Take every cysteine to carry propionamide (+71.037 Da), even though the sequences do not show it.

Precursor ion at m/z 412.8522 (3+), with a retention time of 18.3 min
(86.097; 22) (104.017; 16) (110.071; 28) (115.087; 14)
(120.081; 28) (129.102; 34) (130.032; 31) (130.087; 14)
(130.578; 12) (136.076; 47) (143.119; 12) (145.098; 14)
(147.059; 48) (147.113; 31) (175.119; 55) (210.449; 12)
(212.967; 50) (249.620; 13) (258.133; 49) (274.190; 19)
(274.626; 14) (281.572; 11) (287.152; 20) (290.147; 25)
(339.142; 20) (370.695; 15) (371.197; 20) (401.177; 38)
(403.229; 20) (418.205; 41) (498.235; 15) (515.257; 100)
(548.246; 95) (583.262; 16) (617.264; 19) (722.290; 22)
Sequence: FREDCPQDR 99%
Mods: only the fixed ones
Elemental formula: C50H77N17O18S
Calculated monoisotopic mass: 1235.5353 Da
Backbone bonds with an ion: 5 of 8
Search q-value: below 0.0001
Neutral mass: 1235.535 Da
Assigned peaks: [(175.119, "y1"), (290.147, "y2"), (418.205, "y3"), (515.257, "y4"), (258.133, "y4(2+)"), (548.246, "b4"), (274.626, "b4(2+)"), (722.290, "b5"), (401.177, "y3-NH3"), (498.235, "y4-NH3"), (249.620, "y4-NH3(2+)"), (287.152, "b2-NH3"), (120.081, "imm(F)")]

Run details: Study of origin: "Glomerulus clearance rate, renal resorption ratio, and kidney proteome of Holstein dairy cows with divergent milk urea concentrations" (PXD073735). Species of origin: Bos taurus. Sample details: strain: German Holstein; material: kidney cortex and medulla; medium: total mixed ration, 15% crude protein. Digestion: trypsin. Recorded on Q Exactive HF.